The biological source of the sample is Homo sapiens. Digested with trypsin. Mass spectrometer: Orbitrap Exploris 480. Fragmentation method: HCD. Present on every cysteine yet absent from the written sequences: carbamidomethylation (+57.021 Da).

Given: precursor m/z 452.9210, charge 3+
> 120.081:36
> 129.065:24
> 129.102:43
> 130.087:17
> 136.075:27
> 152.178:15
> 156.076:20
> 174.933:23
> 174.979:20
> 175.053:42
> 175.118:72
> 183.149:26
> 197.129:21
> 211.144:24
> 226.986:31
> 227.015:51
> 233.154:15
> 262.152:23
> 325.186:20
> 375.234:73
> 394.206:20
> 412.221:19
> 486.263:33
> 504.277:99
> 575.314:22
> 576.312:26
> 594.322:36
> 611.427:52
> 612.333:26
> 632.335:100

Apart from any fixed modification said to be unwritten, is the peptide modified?
None to report.

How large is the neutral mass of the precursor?
By the relation M = (m/z − 1.00728) × 3, M is 1355.741 Da.

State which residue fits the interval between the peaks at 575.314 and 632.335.
The two peaks differ by 57.021; this matches glycine (G), residue mass 57.021.

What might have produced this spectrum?
1) LPLNSSLGAELSR - high

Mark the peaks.
- 129.065: int GA
- 175.118: y1
- 183.149: a2
- 211.144: b2
- 262.152: y2
- 325.186: int PLN
- 375.234: y3
- 412.221: int PLNS
- 486.263: y4-H2O
- 504.277: y4
- 575.314: y5
- 594.322: b6-H2O
- 612.333: b6
- 632.335: y6